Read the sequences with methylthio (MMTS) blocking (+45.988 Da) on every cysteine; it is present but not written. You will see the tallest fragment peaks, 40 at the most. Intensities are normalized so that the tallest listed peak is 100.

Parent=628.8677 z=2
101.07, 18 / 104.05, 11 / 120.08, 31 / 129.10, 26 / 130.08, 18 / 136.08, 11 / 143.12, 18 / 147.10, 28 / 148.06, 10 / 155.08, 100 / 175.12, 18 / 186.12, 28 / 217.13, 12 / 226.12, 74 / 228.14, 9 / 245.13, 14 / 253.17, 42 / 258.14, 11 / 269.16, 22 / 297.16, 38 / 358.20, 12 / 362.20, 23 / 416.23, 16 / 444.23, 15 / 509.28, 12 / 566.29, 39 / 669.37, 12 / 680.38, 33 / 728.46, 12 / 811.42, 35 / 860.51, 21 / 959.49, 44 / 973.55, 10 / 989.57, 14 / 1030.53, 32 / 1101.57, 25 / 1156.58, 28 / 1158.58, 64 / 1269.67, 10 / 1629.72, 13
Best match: GPLESVILGLMK
ID confidence: 0.90
Calculated monoisotopic mass: 1255.7210 Da | Backbone bonds with an ion: 3 of 11 | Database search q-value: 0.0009 | From protein: Annexin (ANXA2, A0AAD8FQM1) | Location: 92-103 | Precursor neutral mass: 1255.721 Da
What each peak is: [(104.05, "M immonium"), (155.08, "b2"), (860.51, "y8"), (989.57, "y9")]

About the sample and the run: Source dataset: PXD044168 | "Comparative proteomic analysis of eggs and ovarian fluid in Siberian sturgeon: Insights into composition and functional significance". Taxonomy: Acipenser baerii. Cleavage enzyme: trypsin. For these measurements the instrument was Orbitrap Exploris 480.